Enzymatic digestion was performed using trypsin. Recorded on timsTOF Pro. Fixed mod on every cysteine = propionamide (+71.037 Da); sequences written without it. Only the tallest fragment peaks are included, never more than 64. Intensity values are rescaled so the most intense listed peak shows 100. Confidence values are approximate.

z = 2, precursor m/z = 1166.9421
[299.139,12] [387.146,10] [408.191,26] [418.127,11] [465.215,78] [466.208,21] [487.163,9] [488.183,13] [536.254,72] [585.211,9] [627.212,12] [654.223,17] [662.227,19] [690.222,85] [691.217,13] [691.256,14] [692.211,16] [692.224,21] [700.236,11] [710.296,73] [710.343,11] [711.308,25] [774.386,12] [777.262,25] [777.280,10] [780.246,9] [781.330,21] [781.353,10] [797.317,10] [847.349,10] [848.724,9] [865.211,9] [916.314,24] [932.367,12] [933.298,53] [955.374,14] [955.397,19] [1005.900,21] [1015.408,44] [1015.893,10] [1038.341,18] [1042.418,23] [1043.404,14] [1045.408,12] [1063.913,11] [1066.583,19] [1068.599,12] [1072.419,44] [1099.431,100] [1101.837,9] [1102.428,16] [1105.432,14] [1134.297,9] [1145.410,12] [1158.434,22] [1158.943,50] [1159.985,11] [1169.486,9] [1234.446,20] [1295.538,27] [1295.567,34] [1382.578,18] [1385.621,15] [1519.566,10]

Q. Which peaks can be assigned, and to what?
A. y3 (408.191); y4 (465.215); y5 (536.254); a5 (662.227); b5 (690.222); y6 (710.296); b6 (777.262); y7 (781.330); b7-H2O (933.298); y8 (955.374); y18-H2O(2+) (1005.900); b8 (1038.341); y9 (1042.418); y19-NH3(2+) (1063.913); y19(2+) (1072.419); y10 (1099.431); p-NH3(2+) (1158.434); p-NH3(2+) isotope (1158.943); b10 (1234.446); y12 (1295.567); y13 (1382.578)

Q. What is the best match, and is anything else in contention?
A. (ac)-M(ox)DPNCSCSPVGSCACAGSCK [near certain]

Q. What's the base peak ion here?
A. m/z 1099.431 = y10; the last 10 residues (GSCACAGSCK), charge 1+.

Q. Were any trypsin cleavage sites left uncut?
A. None.

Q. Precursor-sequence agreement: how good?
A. Theoretical m/z = 1166.9433, thus error = -1.0 ppm.